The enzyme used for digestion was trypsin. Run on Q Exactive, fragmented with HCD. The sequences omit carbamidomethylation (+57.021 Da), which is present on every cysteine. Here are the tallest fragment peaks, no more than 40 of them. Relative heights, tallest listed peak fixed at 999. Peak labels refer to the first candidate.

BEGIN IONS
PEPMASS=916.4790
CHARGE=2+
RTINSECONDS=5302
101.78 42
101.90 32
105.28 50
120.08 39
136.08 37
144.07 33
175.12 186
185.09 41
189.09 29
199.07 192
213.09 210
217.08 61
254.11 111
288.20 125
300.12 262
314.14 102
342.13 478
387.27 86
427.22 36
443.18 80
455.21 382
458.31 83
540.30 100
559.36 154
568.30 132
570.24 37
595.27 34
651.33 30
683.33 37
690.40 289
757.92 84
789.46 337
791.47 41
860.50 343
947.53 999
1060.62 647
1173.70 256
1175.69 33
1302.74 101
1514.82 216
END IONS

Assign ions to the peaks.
{"y1+": 175.12, "y2+": 288.20, "y3+": 387.27, "y4+": 458.31, "y5+": 559.36, "y6+": 690.40, "y7+": 789.46, "y8+": 860.50, "y9+": 947.53, "y10+": 1060.62, "y11+": 1173.70, "y12+": 1302.74, "y14+": 1514.82, "y14++": 757.92, "b2+": 217.08, "b2-H2O+": 199.07, "b3-H2O+": 300.12, "a2+": 189.09, "internal-PD-CO": 185.09, "internal-PD": 213.09, "internal-TPD": 314.14, "internal-PDE": 342.13, "internal-TPDE": 443.18, "internal-PDEL": 455.21, "internal-PDELL": 568.30}

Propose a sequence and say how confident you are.
DTTPDELLSAVMTAVLR, 99%

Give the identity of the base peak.
m/z: 947.53 | Ion: y9+ | Description: the last 9 residues (SAVMTAVLR), charge 1+

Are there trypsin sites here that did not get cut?
None were missed.